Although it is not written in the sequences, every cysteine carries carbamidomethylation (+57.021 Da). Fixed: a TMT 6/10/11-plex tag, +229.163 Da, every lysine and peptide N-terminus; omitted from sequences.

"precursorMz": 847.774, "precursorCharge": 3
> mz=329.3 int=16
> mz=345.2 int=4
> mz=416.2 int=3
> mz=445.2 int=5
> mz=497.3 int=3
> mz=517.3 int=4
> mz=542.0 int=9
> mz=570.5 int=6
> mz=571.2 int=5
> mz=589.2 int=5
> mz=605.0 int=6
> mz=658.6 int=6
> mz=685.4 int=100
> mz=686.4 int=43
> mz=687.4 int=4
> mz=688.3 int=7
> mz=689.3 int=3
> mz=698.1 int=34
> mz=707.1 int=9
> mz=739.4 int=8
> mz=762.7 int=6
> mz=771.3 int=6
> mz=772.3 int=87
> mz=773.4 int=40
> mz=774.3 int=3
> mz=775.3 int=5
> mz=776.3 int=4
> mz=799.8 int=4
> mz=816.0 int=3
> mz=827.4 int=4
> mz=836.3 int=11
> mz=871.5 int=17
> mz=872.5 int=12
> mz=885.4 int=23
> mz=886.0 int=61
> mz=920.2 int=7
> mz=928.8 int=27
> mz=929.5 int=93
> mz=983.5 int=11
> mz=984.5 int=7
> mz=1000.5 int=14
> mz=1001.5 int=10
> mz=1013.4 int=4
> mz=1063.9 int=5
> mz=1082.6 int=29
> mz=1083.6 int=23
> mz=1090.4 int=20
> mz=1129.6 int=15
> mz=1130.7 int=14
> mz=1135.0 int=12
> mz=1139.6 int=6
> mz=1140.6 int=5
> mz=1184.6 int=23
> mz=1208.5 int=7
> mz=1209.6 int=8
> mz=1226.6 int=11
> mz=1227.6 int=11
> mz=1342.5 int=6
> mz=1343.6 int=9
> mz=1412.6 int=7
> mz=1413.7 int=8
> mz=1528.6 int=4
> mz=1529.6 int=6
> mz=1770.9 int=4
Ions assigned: 345.2 -> y3, 416.2 -> y4, 517.3 -> y5, 685.4 -> y7, 772.3 -> y8, 871.5 -> y9, 1000.5 -> y10, 1129.6 -> y11, 658.6 -> y12^2, 329.3 -> b1, 497.3 -> b3, 739.4 -> b5, 983.5 -> b7, 1082.6 -> b8, 542.0 -> b8^2, 1139.6 -> b9, 1226.6 -> b10, 1412.6 -> b11, 707.1 -> b11^2, 885.4 -> b14^2, 929.5 -> b15^2, 1135.0 -> b20^2, 698.1 -> b11-H2O^2, 686.4 -> y7 isotope, 773.4 -> y8 isotope, 872.5 -> y9 isotope, 984.5 -> b7 isotope, 1001.5 -> y10 isotope, 1083.6 -> b8 isotope
Leading candidate: VPAELDEVGSWEEVSPATAAVR
Chance of being right: 99%
Not ruled out: n/a
PTMs: only the fixed ones; Elemental formula: C109[13C]4H178N27[15N]O38; Calculated monoisotopic mass: 2540.2961 Da; Explained intensity: 67%; Cleavages seen: 16 of 21

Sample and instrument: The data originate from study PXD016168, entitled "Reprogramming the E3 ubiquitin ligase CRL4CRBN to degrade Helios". Derived from Homo sapiens. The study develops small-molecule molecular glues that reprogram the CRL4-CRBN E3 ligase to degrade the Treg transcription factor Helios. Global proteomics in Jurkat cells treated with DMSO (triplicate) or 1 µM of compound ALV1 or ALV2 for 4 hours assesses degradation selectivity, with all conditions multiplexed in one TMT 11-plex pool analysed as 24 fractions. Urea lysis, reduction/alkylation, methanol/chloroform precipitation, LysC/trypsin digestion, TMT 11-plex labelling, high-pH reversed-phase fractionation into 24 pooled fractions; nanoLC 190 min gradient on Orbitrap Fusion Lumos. Sample details: run type: fraction series; strain: Jurkat; material: cells; health: T-cell acute lymphoblastic leukemia cell line; time: 4 hours; tmt channels: vehicle (DMSO) x3, ALV1 1 µM, ALV2 1 µM; fraction: 5. The sample was digested using trypsin. Instrument: Orbitrap Fusion Lumos (fragmentation by CID). MS2 resolution: low (0.5 m/z tolerance).